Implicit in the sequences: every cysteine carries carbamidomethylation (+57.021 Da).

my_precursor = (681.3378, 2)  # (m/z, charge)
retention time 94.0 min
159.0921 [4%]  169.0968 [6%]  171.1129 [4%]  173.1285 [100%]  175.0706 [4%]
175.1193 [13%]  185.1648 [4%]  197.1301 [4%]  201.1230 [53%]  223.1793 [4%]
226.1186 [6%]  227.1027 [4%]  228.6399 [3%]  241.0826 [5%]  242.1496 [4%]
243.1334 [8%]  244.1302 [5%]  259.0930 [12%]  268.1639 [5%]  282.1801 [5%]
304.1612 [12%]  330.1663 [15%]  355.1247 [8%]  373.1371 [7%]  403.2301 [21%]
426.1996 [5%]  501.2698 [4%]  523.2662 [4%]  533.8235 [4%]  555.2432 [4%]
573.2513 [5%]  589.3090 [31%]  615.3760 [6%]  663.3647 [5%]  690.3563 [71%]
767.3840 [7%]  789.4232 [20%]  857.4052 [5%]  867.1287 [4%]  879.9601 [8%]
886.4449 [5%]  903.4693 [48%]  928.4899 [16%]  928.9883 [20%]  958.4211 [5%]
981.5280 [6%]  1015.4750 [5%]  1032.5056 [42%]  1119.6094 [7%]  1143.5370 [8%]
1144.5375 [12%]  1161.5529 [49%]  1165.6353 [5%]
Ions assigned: 175.1193 (y1 +R); 304.1612 (y2 +E); 403.2301 (y3 +V); 589.3090 (y4 +W); 690.3563 (y5 +T); 789.4232 (y6 +V); 903.4693 (y7 +N); 1032.5056 (y8 +E); 1161.5529 (y9 +E); 201.1230 (b2 +SL); 330.1663 (b3 +E); 573.2513 (b5 +EN); 886.4449 (y7-NH3); 1015.4750 (y8-NH3); 1143.5370 (y9-H2O); 555.2432 (b5-H2O); 173.1285 (a2); 241.0826 (int. EE-H2O); 243.1334 (int. LE); 259.0930 (int. EE); 355.1247 (int. EEN-H2O); 373.1371 (int. EEN); 159.0921 (imm(W))
Candidates, best first:
  SLEENVTWVER (prob. 0.99)
Formula: C59H92N16O21
Theoretical neutral mass: 1360.6623 Da
Precursor error: -0.9 ppm
Cleavages seen: 9 of 10
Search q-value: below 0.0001
Protein match: lipoate--protein ligase (aq_1952, O67765)
Location: 179-189
Species: Aquifex aeolicus
Stretches of unproven order: S1-L2

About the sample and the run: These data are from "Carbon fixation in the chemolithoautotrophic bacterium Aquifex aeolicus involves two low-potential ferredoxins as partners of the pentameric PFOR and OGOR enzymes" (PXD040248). This sample is of Aquifex aeolicus origin. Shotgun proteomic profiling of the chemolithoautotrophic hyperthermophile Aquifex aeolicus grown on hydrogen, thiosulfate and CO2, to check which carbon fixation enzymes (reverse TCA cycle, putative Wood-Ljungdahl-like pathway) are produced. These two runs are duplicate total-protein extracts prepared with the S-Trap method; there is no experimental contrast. The sample: strain: VF5; material: cells; medium: SME mineral medium with H2/CO2 and thiosulfate; time: late exponential phase; extract: soluble fraction. Peptides were produced with trypsin as the protease. Setup: Q Exactive, HCD.